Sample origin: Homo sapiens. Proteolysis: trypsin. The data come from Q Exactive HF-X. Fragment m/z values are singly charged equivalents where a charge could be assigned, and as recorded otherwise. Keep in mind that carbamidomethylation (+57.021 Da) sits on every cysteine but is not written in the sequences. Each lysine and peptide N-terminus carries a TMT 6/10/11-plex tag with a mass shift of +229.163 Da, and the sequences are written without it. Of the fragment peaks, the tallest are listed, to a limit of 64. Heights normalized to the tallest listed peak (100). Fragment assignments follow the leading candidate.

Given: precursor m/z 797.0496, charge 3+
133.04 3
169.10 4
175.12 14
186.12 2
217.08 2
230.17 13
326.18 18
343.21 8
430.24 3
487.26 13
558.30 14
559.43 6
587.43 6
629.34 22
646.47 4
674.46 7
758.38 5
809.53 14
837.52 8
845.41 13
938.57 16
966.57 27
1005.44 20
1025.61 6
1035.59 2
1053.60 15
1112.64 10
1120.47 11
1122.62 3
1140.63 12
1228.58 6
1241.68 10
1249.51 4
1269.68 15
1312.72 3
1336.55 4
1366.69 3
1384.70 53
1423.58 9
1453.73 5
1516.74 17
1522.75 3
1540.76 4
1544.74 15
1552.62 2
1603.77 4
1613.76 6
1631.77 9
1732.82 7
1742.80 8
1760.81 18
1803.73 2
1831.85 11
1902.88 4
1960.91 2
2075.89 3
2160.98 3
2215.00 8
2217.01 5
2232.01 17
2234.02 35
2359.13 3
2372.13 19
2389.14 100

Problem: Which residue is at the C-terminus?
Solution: Arginine [R].

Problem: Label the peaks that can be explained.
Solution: 133.04 immonium C(cam) | 169.10 int. PA | 175.12 y1+ | 217.08 int. ES | 230.17 tag ion | 326.18 y3-NH3+ | 343.21 y3+ | 430.24 y4+ | 487.26 y5+ | 558.30 y6+ | 559.43 a1+ | 587.43 b1+ | 629.34 y7+ | 646.47 a2+ | 674.46 b2+ | 758.38 y8+ | 809.53 a3+ | 837.52 b3+ | 845.41 y9+ | 938.57 a4+ | 966.57 b4+ | 1005.44 y10+ | 1025.61 a5+ | 1035.59 b5-H2O+ | 1053.60 b5+ | 1112.64 a6+ | 1120.47 y11+ | 1122.62 b6-H2O+ | 1140.63 b6+ | 1241.68 a7+ | 1249.51 y12+ | 1269.68 b7+ | 1336.55 y13+ | 1366.69 b8-H2O+ | 1384.70 b8+ | 1423.58 y14+ | 1516.74 a9+ | 1544.74 b9+ | 1552.62 y15+ | 1603.77 a10+ | 1613.76 b10-H2O+ | 1631.77 b10+ | 1732.82 a11+ | 1742.80 b11-H2O+ | 1760.81 b11+ | 1831.85 b12+ | 1902.88 b13+ | 2389.14 parent+

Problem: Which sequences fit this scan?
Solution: {"KSYESSEDCSEAAGSPAR": "99%"}

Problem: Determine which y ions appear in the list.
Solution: y1, y3, y4, y5, y6, y7, y8, y9, y10, y11, y12, y13, y14 and y15.

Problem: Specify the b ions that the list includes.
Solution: b1, b2, b3, b4, b5, b6, b7, b8, b9, b10, b11, b12 and b13.